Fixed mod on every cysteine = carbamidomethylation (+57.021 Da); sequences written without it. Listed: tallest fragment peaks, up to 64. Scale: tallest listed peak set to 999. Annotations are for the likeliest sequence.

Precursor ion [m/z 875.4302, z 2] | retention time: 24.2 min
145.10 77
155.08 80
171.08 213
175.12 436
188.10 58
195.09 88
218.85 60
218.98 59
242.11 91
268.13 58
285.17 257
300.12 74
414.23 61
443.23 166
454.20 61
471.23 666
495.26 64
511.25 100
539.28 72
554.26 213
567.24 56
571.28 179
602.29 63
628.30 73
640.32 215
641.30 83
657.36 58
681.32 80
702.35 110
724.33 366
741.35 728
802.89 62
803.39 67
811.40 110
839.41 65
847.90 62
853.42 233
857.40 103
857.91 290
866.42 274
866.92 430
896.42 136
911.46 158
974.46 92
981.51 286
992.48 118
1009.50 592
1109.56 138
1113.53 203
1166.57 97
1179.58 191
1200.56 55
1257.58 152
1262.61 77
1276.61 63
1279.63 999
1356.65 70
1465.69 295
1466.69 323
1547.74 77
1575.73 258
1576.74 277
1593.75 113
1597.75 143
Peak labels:
175.12,y1 +R
571.28,y5
628.30,y6 +G
741.35,y7 +P[Oxidation]
911.46,y9 +GL
1109.56,y11 +PT
1166.57,y12 +G
1279.63,y13 +P[Oxidation]
640.32,y13++
1465.69,y15 +GE
811.40,y16++ +R
285.17,b3 +GAR
471.23,b5 +GE
641.30,b7 +P[Oxidation]G
896.42,b10 +PTG
1009.50,b11 +L
1179.58,b13 +P[Oxidation]G
1575.73,b17
554.26,y5-NH3
724.33,y7-NH3
1262.61,y13-NH3
802.89,y16-NH3++
454.20,b5-NH3
992.48,b11-NH3
443.23,a5
981.51,a11
1547.74,a17
866.42,prec-H2O++
866.92,prec-NH3++
155.08,int(GP)
171.08,int(P[Oxidation]G)
268.13,int(P[Oxidation]GP)
300.12,int(GEP[Oxidation])
539.28,int(P[Oxidation]GPTGL)
567.24,int(P[Oxidation]GPP[Oxidation]GE)
803.39,y16-NH3++ isotope
1466.69,y15 isotope
1576.74,b17 isotope
Candidates, best first:
1) GARGEP[Oxidation]GPTGLP[Oxidation]GPP[Oxidation]GER, 0.70
Measured neutral mass: 1748.846 Da

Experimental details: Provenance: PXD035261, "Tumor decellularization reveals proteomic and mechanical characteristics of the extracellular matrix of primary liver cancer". The sample derives from Homo sapiens. Proteins were digested with trypsin. Fragmentation by HCD; spectra measured on Orbitrap Fusion Lumos.